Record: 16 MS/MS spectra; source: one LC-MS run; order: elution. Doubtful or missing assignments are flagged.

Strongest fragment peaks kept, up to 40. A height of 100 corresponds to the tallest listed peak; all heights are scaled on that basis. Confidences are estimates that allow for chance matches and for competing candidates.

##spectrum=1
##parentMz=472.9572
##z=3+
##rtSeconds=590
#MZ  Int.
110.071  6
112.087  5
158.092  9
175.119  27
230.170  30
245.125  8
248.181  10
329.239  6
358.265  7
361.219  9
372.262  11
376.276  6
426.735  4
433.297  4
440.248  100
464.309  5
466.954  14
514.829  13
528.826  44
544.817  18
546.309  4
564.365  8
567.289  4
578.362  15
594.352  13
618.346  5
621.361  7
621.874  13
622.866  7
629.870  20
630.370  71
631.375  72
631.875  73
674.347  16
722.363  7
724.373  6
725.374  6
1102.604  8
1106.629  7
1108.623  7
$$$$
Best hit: [TMT6plex]-VGK[TMT6plex]PSEVSR
Confidence: near certain, 99%
Modified residues: a TMT 6/10/11-plex tag on the N-terminus and a TMT 6/10/11-plex tag on K3
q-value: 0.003
Species: Chaetomium thermophilum
Marked peaks:
112.09	Imm-R-NH3
158.09	y1-NH3
175.12	y1
230.17	cleaved tag
245.13	y2-NH3
329.24	b1
358.27	a2
361.22	y3
372.26	b3^2+
464.31	b5^2+
466.95	p-H2O^3+
528.83	b6^2+
544.82	y8^2+
578.36	b7^2+
621.87	b8^2+
674.35	y6

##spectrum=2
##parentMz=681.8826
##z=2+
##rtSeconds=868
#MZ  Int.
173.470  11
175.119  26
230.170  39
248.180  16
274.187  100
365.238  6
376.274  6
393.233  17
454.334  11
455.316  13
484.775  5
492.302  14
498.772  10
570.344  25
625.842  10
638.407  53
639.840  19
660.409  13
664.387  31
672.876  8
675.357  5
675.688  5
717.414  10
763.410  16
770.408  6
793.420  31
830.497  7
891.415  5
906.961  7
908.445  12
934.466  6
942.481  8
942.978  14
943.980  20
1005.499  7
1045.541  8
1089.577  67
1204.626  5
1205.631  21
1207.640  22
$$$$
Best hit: K[TMT6plex]PDFIGSDVR
Confidence: very likely, 95%
Modified residues: a TMT 6/10/11-plex tag on K1
Species: Chaetomium thermophilum
Marked peaks:
175.12	y1
230.17	cleaved tag
274.19	y2
455.32	b2
570.34	b3
672.88	p-H2O^2+
717.41	b4
793.42	y7
830.50	b5
891.42	y8-NH3
908.45	y8
1005.50	y9
1089.58	b8

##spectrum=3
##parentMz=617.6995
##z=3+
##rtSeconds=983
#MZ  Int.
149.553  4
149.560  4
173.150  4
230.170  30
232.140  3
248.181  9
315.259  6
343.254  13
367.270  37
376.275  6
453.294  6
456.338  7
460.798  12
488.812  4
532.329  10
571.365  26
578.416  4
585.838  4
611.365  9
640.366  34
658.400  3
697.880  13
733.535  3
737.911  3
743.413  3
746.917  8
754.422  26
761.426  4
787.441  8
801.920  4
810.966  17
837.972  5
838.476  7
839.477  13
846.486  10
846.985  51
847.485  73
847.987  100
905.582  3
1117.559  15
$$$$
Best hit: [TMT6plex]-LLDSESAGDK[TMT6plex]K[TMT6plex] via the M+1 peak
Confidence: near certain, 99%
Modified residues: a TMT 6/10/11-plex tag on the N-terminus, a TMT 6/10/11-plex tag on K10 and a TMT 6/10/11-plex tag on K11
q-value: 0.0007
Species: Chaetomium thermophilum
Marked peaks:
230.17	cleaved tag
315.26	a1
343.25	b1
367.27	y2^2+
376.28	y1
453.29	y4^2+
456.34	b2
488.81	y5^2+
532.33	y6^2+
571.37	b3
611.37	p-H2O^3+
640.37	y8^2+
658.40	b4
697.88	y9^2+
733.54	y2
737.91	b10^2+
754.42	y10^2+
787.44	b5
905.58	y4
1117.56	b9

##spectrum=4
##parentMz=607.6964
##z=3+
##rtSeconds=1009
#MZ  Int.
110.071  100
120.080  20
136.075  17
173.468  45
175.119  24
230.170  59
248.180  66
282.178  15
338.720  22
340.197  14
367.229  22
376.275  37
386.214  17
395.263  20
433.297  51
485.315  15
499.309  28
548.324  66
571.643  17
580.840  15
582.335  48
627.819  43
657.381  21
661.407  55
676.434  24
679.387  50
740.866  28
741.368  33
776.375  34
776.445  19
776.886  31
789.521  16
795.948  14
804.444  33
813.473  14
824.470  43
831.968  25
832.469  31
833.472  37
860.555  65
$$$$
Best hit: [TMT6plex]-HPVIIAHYIN[Deamidated]GK[TMT6plex]
Confidence: near certain, 99%
Modified residues: a TMT 6/10/11-plex tag on the N-terminus, deamidation on N10 and a TMT 6/10/11-plex tag on K12
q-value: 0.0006
Species: Chaetomium thermophilum
Marked peaks:
110.07	Imm-H
136.08	Imm-Y
230.17	cleaved tag
282.18	b3^2+
338.72	b4^2+
367.23	b1
376.28	y1
395.26	b5^2+
433.30	y2
499.31	b7^2+
548.32	y3
580.84	b8^2+
661.41	y4
676.43	b4
789.52	b5
824.47	y5
860.56	b6

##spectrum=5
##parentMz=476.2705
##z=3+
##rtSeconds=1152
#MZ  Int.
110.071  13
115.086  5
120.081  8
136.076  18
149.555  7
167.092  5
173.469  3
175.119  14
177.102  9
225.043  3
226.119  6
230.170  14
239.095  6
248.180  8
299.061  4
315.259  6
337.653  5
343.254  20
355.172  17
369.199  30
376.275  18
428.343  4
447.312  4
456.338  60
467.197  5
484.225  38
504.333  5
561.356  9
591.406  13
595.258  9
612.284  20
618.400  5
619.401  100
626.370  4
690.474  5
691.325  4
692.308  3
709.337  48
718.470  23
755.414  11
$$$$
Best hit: [TMT6plex]-LLYVPQN[Deamidated]GHR
Confidence: near certain, 99%
Modified residues: a TMT 6/10/11-plex tag on the N-terminus and deamidation on N7
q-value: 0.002
Species: Chaetomium thermophilum
Marked peaks:
110.07	Imm-H
136.08	Imm-Y
175.12	y1
226.12	internal-PQ
230.17	cleaved tag
315.26	a1
343.25	b1
355.17	y6^2+
369.20	y3
428.34	a2
456.34	b2
467.20	y4-NH3
484.23	y4
591.41	a3
595.26	y5-NH3
612.28	y5
619.40	b3
690.47	a4
692.31	y6-NH3
709.34	y6
718.47	b4

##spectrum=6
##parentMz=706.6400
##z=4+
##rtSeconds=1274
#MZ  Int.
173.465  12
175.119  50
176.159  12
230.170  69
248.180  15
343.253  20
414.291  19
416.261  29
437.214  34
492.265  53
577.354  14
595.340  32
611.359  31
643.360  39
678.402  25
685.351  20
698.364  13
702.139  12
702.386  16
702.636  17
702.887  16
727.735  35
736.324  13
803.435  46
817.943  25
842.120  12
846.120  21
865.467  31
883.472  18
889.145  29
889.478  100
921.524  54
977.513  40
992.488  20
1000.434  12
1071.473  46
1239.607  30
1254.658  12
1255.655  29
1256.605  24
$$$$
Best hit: unidentified

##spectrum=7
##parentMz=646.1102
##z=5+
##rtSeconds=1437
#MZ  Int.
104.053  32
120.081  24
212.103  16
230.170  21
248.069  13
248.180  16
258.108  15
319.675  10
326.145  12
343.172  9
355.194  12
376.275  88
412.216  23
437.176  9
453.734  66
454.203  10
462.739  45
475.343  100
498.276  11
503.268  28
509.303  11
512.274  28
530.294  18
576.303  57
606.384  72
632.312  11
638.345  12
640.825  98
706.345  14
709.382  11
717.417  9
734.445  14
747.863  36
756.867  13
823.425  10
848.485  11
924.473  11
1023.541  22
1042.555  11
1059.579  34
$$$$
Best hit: [TMT6plex]-AAHEANTVQEMTMSC[Carbamidomethyl]FEPNNQMVK[TMT6plex] via the M+1 peak
Confidence: near certain, 99%
Modified residues: a TMT 6/10/11-plex tag on the N-terminus, carbamidomethylation on C15 and a TMT 6/10/11-plex tag on K24
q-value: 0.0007
Species: Chaetomium thermophilum
Marked peaks:
104.05	Imm-M
120.08	Imm-F
212.10	internal-PN
230.17	cleaved tag
248.07	internal-SC[Carbamidomethyl]
258.11	internal-QE
319.68	b4^2+
326.15	internal-PNN
355.19	b5^2+
376.28	y1
412.22	b6^2+
453.73	b7-H2O^2+
454.20	internal-PNNQ
462.74	b7^2+
475.34	y2
503.27	b8-H2O^2+
509.30	b3
512.27	b8^2+
530.29	y7^2+
576.30	b9^2+
606.38	y3
632.31	b10-NH3^2+
638.35	b4
640.83	b10^2+
706.35	b11^2+
709.38	b5
717.42	y4-NH3
734.45	y4
747.86	b12-H2O^2+
756.87	b12^2+
823.43	b6
848.49	y5
924.47	b7
1023.54	b8
1042.56	y7-NH3
1059.58	y7

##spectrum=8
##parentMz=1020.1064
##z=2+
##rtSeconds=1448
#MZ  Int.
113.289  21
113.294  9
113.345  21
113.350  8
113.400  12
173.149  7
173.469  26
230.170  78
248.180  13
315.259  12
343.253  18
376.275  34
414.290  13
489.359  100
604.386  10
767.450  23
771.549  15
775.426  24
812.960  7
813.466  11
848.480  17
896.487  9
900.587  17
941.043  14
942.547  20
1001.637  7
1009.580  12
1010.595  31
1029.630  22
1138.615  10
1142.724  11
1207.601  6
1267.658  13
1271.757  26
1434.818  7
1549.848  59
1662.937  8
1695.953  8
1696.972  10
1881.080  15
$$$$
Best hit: [TMT6plex]-IAK[TMT6plex]EELEYDLK[TMT6plex] via the M+1 peak
Confidence: near certain, 99%
Modified residues: a TMT 6/10/11-plex tag on the N-terminus, a TMT 6/10/11-plex tag on K3 and a TMT 6/10/11-plex tag on K11
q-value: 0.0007
Species: Chaetomium thermophilum
Marked peaks:
230.17	cleaved tag
315.26	a1
343.25	b1
376.28	y1
414.29	b2
489.36	y2
604.39	y3
767.45	y4
771.55	b3
775.43	b9^2+
812.96	y9^2+
813.47	y9^2+ iso1
848.48	y10^2+
896.49	y5
900.59	b4
1001.64	a5
1009.58	y6
1010.60	p-H2O^2+
1029.63	b5
1138.62	y7
1142.72	b6
1267.66	y8
1271.76	b7
1434.82	b8
1549.85	b9
1662.94	b10
1695.95	y10

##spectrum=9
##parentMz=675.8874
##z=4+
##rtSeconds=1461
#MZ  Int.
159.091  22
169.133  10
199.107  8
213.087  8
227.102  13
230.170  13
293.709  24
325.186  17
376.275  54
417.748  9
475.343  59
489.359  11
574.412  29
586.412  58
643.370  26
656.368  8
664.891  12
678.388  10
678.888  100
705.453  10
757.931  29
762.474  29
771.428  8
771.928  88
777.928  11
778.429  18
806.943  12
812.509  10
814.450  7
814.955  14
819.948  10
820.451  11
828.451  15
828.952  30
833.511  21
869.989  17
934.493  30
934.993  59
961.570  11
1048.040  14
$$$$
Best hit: [TMT6plex]-SPK[TMT6plex]PVASC[Carbamidomethyl]AWPVQAGMVVK[TMT6plex] via the M+1 peak
Confidence: near certain, 99%
Modified residues: a TMT 6/10/11-plex tag on the N-terminus, a TMT 6/10/11-plex tag on K3, carbamidomethylation on C8 and a TMT 6/10/11-plex tag on K19
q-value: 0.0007
Species: Chaetomium thermophilum
Marked peaks:
159.09	Imm-W
230.17	cleaved tag
325.19	internal-PVQ
376.28	y1
475.34	y2
574.41	y3
643.37	b8^2+
678.89	b9^2+
705.45	y4
762.47	y5
771.93	b10^2+
820.45	b11^2+
833.51	y6
869.99	b12^2+
961.57	y7

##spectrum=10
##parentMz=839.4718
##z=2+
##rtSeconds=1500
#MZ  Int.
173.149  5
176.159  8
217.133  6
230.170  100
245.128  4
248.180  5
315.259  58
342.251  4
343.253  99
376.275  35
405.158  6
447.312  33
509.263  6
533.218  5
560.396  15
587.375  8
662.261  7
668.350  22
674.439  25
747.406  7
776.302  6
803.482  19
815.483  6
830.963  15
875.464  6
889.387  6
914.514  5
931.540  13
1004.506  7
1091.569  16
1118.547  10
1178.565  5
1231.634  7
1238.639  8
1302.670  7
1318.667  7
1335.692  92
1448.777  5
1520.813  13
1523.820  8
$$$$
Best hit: [TMT6plex]-LPFC[Carbamidomethyl]QENLAK[TMT6plex]
Confidence: near certain, 99%
Modified residues: a TMT 6/10/11-plex tag on the N-terminus, carbamidomethylation on C4 and a TMT 6/10/11-plex tag on K10
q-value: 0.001
Species: Chaetomium thermophilum
Marked peaks:
217.13	internal-PF-CO
230.17	cleaved tag
245.13	internal-PF
315.26	a1
343.25	b1
376.28	y1
405.16	internal-PFC[Carbamidomethyl]
447.31	y2
533.22	internal-PFC[Carbamidomethyl]Q
560.40	y3
587.38	b3
662.26	internal-PFC[Carbamidomethyl]QE
668.35	y9^2+
674.44	y4
747.41	b4
776.30	internal-PFC[Carbamidomethyl]QEN
803.48	y5
830.96	p-NH3^2+
875.46	b5
914.51	y6-NH3
931.54	y6
1004.51	b6
1091.57	y7
1118.55	b7
1231.63	b8
1238.64	y8
1302.67	b9
1318.67	y9-NH3
1335.69	y9

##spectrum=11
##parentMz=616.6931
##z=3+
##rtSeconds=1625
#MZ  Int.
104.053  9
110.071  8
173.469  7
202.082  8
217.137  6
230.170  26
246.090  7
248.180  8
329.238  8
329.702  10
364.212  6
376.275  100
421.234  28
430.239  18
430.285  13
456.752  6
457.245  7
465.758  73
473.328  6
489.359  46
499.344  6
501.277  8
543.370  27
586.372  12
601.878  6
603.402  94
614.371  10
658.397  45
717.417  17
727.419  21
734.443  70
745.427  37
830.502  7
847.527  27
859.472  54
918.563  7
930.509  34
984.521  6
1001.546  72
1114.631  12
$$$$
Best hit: [TMT6plex]-VTLN[Deamidated]SNAALMNIK[TMT6plex]
Confidence: near certain, 99%
Modified residues: a TMT 6/10/11-plex tag on the N-terminus, deamidation on N4 and a TMT 6/10/11-plex tag on K13
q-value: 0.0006
Species: Chaetomium thermophilum
Marked peaks:
104.05	Imm-M
202.08	internal-SN
230.17	cleaved tag
246.09	internal-MN
329.24	b1
376.28	y1
430.29	b2
489.36	y2
543.37	b3
586.37	y3-NH3
603.40	y3
658.40	b4
717.42	y4-NH3
727.42	b5-H2O
734.44	y4
745.43	b5
830.50	y5-NH3
847.53	y5
859.47	b6
918.56	y6
930.51	b7
984.52	b8-NH3
1001.55	b8
1114.63	b9

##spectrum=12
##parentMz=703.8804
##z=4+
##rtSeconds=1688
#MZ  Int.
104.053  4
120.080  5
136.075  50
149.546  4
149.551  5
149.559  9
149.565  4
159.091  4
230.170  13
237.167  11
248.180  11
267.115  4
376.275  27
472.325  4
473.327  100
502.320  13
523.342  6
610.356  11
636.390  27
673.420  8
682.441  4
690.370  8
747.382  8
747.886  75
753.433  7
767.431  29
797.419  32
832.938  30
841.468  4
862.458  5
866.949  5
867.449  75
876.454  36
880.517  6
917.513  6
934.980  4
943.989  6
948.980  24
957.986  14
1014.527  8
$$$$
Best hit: [TMT6plex]-K[TMT6plex]YGPVSEC[Carbamidomethyl]DVASYIM[Oxidation]YPK[TMT6plex] via the M+2 peak
Confidence: very likely, 90%
Modified residues: a TMT 6/10/11-plex tag on the N-terminus, a TMT 6/10/11-plex tag on K1, carbamidomethylation on C8, oxidation on M15 and a TMT 6/10/11-plex tag on K18
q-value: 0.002
Species: Chaetomium thermophilum
Marked peaks:
104.05	Imm-M
136.08	Imm-Y
230.17	cleaved tag
237.17	y2^2+
376.28	y1
473.33	y2
502.32	b5^2+
610.36	b7^2+
636.39	y3
690.37	b8^2+
747.89	b9^2+
797.42	b10^2+
832.94	b11^2+
867.45	b12-H2O^2+
876.45	b12^2+
948.98	b13-H2O^2+
957.99	b13^2+
1014.53	b14^2+

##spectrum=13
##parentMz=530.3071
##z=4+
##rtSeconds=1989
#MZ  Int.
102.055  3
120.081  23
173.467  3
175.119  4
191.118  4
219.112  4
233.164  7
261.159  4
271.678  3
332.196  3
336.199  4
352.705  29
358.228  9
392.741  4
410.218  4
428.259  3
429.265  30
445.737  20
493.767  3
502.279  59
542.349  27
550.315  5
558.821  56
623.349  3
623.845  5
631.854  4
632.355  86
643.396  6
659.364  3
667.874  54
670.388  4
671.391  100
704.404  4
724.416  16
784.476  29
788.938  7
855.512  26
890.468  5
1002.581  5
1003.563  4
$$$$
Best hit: [TMT6plex]-QAISRISESLSTLQQAR via the M+1 peak
Confidence: likely, 65%
Marked peaks:
102.06	Imm-E
175.12	y1
358.23	b1
428.26	internal-AISR
429.27	b2
493.77	y9-NH3^2+
542.35	b3

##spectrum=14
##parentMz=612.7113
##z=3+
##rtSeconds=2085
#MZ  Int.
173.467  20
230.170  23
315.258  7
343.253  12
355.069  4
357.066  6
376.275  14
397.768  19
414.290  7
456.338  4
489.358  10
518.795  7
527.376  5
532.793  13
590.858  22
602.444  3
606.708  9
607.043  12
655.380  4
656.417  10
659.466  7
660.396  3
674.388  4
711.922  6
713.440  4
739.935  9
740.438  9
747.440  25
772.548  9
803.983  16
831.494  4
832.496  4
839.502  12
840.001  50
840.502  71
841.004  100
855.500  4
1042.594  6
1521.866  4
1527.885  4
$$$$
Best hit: [TMT6plex]-IAIEGLSELGILK[TMT6plex] with a sodium ion in place of a proton (+21.982 Da) (unlocalised)
Confidence: very likely, 90%
Species: Chaetomium thermophilum
Marked peaks:
230.17	cleaved tag
315.26	a1
343.25	b1
376.28	y1
414.29	b2
489.36	y2
527.38	b3
590.86	y9^2+
602.44	y3
606.71	p-H2O^3+
607.04	p-H2O^3+ iso1
655.38	y10^2+
656.42	b4
659.47	y4
711.92	y11^2+
713.44	b5
747.44	y12^2+
772.55	y5

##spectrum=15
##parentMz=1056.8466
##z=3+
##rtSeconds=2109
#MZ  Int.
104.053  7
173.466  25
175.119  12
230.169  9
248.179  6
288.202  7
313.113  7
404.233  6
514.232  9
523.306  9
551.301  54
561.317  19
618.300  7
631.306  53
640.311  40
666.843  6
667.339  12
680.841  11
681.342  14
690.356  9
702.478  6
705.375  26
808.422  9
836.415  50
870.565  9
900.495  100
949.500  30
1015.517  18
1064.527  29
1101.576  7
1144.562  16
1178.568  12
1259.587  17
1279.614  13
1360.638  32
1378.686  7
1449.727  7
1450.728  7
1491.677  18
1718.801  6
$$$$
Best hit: [TMT6plex]-SSFPGMLDNTVAGGLMTDEDPLEC[Carbamidomethyl]IIR via the M+1 peak
Confidence: near certain, 99%
Modified residues: a TMT 6/10/11-plex tag on the N-terminus and carbamidomethylation on C24
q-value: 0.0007
Species: Chaetomium thermophilum
Marked peaks:
104.05	Imm-M
175.12	y1
230.17	cleaved tag
288.20	y2
404.23	b2
514.23	internal-PGMLD
523.31	a3
551.30	b3
561.32	y4
690.36	y5
705.38	b5
808.42	a6
836.42	b6
900.50	y7
949.50	b7
1015.52	y8
1064.53	b8
1144.56	y9
1178.57	b9
1259.59	y10
1279.61	b10
1360.64	y11
1378.69	b11
1449.73	b12
1450.73	b12 iso1
1491.68	y12
1718.80	y15

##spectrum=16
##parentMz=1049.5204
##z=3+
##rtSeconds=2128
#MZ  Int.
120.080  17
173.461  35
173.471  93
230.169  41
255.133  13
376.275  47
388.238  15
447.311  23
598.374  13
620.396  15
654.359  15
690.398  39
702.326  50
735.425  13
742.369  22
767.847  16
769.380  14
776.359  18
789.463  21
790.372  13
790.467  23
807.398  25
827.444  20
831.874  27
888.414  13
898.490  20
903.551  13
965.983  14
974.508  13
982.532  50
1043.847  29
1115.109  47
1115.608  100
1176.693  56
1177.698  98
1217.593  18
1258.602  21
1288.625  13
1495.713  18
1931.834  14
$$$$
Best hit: [TMT6plex]-TGPLNDFQDALFDNEMNALVNEAK[TMT6plex] plus a sodium ion in place of a proton (+21.982 Da), site not determined
Confidence: toss-up, 40%
Marked peaks:
120.08	Imm-F
230.17	cleaved tag
376.28	y1
388.24	b2
447.31	y2
598.37	b4
690.40	y4
742.37	y11^2+
789.46	y5
827.44	b6
974.51	b7
1043.85	p-NH3^3+
1217.59	b9
1288.63	b10

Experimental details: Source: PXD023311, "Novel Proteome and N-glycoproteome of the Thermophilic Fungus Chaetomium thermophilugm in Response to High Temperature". The sample originates from Thermochaetoides thermophila. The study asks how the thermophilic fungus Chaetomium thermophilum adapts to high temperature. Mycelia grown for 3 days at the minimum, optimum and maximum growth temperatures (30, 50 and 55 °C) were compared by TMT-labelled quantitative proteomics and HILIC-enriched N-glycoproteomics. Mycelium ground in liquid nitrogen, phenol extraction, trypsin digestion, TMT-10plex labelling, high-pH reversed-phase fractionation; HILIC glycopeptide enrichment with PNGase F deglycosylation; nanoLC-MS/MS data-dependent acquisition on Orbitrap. Recorded for this sample: strain: CGMCC 3.17990; material: mycelium; medium: CCM medium; time: 3 days growth; temperature: 30, 50 and 55 °C mixed in one TMT set; fraction: 15. The peptides result from digestion with trypsin. The instrument in this experiment was Q Exactive Plus; ions were fragmented by HCD.